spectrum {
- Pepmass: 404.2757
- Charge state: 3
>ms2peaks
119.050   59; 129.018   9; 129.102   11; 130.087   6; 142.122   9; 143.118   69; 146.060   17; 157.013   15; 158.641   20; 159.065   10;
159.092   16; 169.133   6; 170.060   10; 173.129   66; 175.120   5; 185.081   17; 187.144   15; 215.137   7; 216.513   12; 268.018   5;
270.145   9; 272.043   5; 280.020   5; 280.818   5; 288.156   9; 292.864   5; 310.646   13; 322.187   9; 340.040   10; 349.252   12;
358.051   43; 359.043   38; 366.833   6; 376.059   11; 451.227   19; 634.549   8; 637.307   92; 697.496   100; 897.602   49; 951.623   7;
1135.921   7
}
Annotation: y6+ (697.496) | a2+ (187.144) | y6++ (349.252) | y1-H2O+ (129.102) | internal-TVS (288.156) | internal-TVS-H2O (270.145) | b2+ (215.137) | b9+ (951.623) | y1-NH3+ (130.087)
Top hit: ITVSIPLKVLK
Est. probability: 0.90
Molecular formula: C58H107N13O14
Calculated mass: 1209.8060 Da
Precursor mass error: -0.6 ppm
Intensity explained: 21%
Bonds covered: 3 of 10
From protein: Met repressor (metJ, P0A8U8)

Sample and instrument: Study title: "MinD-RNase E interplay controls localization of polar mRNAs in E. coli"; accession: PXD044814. The sample material stems from Escherichia coli. Sample conditions: strain: chi1488 (minicell-producing); material: minicells (cell poles); extract: anti-GFP pull-down of MS2-GFP-bound RNA, on-bead tryptic digest. The digestion used trypsin. Data acquired on Q Exactive Plus. The software merged each recognised isotope cluster into one peak at charge 1.